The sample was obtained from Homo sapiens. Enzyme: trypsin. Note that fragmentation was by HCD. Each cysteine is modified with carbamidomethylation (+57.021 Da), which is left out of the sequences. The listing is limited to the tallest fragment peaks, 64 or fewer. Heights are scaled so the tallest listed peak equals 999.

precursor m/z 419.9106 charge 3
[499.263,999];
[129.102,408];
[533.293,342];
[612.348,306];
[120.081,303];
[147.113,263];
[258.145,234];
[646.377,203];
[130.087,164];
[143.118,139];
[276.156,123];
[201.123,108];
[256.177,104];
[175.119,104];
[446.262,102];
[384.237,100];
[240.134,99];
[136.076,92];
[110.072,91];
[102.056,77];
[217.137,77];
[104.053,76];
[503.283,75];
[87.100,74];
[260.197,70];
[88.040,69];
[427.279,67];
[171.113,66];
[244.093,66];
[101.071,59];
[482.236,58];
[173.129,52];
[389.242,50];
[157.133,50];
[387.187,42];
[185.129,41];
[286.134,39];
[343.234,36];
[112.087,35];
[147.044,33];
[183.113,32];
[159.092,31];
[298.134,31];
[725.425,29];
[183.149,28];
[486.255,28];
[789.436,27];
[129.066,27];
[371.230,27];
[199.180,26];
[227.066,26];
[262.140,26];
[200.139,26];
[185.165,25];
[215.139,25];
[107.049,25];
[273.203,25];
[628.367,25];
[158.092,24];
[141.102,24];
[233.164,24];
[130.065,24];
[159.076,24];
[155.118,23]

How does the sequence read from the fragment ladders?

The precursor is at m/z 419.9106, its charge is 3+, and its neutral mass is 1256.710 Da.

The y ladder begins at 19.018 (water plus a proton) and is read from the C-terminus:
y1 147.113: +128.095 = K
y2 276.156: +129.043 = E
y3 389.242: +113.086 = L/I
y4 446.262: +57.020 = G
y5 533.293: +87.031 = S
y6 646.377: +113.084 = L/I
Delta mass, final y ion to intact peptide (MH+): 611.34 = a gap (residues unknown)

b ions: N-terminus first, starting mass one proton (1.007):
b2 256.177: +255.170 = a gap, perhaps R + V
b3 384.237: +128.060 = Q
b4 499.263: +115.026 = D
b5 612.348: +113.085 = L/I
b6 725.425: +113.077 = L/I

Together the steps give <255.170>QDLLSGLEK, with each open stretch written as its mass. L stands for leucine or isoleucine, which have the same mass.

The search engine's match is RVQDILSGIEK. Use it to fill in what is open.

RV accounts for the 255.170 gap (calc. 255.170).
Total: 1256.709 Da calculated, 1256.710 Da from the precursor.

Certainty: 99%
Matched peaks: 88.040 (imm D); 101.071 (imm Q); 102.056 (imm E); 112.087 (imm R-NH3); 120.081 (b2-NH3++); 129.102 (y1-H2O); 130.087 (y1-NH3); 143.118 (int. GI-CO); 147.113 (y1); 171.113 (int. GI); 173.129 (int. LS-CO); 183.113 (int. LS-H2O); 201.123 (int. LS); 244.093 (int. QD); 256.177 (b2); 258.145 (y2-H2O); 276.156 (y2); 371.230 (y3-H2O); 384.237 (b3); 387.187 (int. SGIE); 389.242 (y3); 446.262 (y4); 482.236 (b4-NH3); 499.263 (b4); 533.293 (y5); 612.348 (b5); 628.367 (y6-H2O); 646.377 (y6); 725.425 (b6)